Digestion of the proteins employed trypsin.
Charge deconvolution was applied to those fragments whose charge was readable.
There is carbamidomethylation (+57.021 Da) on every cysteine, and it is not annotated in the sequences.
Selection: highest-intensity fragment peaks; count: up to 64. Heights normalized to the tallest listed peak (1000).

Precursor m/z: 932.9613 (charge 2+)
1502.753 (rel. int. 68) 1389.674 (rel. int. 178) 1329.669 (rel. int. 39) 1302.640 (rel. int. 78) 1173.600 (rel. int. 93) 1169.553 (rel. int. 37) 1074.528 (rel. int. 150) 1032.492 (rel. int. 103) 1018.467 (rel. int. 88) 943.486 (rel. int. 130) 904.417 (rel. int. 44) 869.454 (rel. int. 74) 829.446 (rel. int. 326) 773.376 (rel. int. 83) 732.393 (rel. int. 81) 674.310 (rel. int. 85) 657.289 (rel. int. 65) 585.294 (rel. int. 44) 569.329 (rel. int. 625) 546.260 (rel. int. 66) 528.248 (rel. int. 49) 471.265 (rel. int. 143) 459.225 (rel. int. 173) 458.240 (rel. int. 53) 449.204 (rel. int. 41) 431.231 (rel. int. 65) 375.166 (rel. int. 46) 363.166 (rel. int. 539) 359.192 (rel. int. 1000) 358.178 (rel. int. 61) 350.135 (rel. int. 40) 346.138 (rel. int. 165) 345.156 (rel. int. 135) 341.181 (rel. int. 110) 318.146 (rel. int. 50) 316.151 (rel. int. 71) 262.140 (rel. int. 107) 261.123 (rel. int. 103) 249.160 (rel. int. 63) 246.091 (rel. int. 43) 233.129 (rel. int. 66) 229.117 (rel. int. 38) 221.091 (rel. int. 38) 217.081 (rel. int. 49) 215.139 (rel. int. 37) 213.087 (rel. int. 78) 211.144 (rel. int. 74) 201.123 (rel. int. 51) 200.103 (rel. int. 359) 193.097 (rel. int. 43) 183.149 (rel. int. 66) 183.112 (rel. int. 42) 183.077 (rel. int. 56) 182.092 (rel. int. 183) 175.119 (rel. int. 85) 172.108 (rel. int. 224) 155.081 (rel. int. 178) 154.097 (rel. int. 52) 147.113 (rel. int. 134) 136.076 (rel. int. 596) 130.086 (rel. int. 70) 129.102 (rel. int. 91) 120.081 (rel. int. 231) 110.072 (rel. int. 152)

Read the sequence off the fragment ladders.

The precursor appears at m/z 932.9613 with charge 2+; its neutral mass is 1863.908 Da.

y series, C-terminal end first, starting from the mass of water plus a proton (19.018):
y1 147.113: +128.095 = K
y2 262.140: +115.027 = D
y3 359.192: +97.052 = P
y5 569.329: +210.137 = a gap consistent with L/I + P
y6 732.393: +163.064 = Y
y7 829.446: +97.053 = P
y8 943.486: +114.040 = N
y9 1074.528: +131.042 = M
y10 1173.600: +99.072 = V
y11 1302.640: +129.040 = E
y12 1389.674: +87.034 = S
y13 1502.753: +113.079 = L/I
Delta (MH+ - last y): 362.16 = unidentified residues

b fragments, read from the N-terminus, starting with one proton (1.007):
b2 200.103: +199.096 = a gap consistent with A + Q
b3 363.166: +163.063 = Y

Result: [199.096 Da]YLSEVMNPY[210.137 Da]PDK, incomplete where a mass is shown. Any L could be I.

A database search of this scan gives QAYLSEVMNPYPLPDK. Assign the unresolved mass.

Gap 199.096 -> QA (199.096)
Gap 210.137 -> PL (210.137)
Calculated mass 1863.908 Da; observed 1863.908 Da.

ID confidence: 99%
Fragment ions: y(1) (147.113), y(2) (262.140), y(3) (359.192), y(5) (569.329), y(6) (732.393), y(7) (829.446), y(8) (943.486), y(9) (1074.528), y(10) (1173.600), y(11) (1302.640), y(12) (1389.674), y(13) (1502.753), b(2) (200.103), b(3) (363.166), y(1)-H2O (129.102), y(1)-NH3 (130.086), y(3)-H2O (341.181), b(2)-H2O (182.092), b(2)-NH3 (183.077), b(3)-H2O (345.156), b(3)-NH3 (346.138), b(4)-H2O (458.240), b(4)-NH3 (459.225), b(5)-NH3 (546.260), b(6)-H2O (674.310), b(7)-H2O (773.376), b(8)-H2O (904.417), b(9)-H2O (1018.467), a(2) (172.108), internal LS-H2O (183.112), internal PL-CO (183.149), internal LS (201.123), internal PL (211.144), internal PD (213.087), internal SE (217.081), internal EV (229.117), internal PY-CO (233.129), internal MN (246.091), internal PY (261.123), internal SEV (316.151), internal PYP (358.178), internal NPY (375.166), immonium Y (136.076)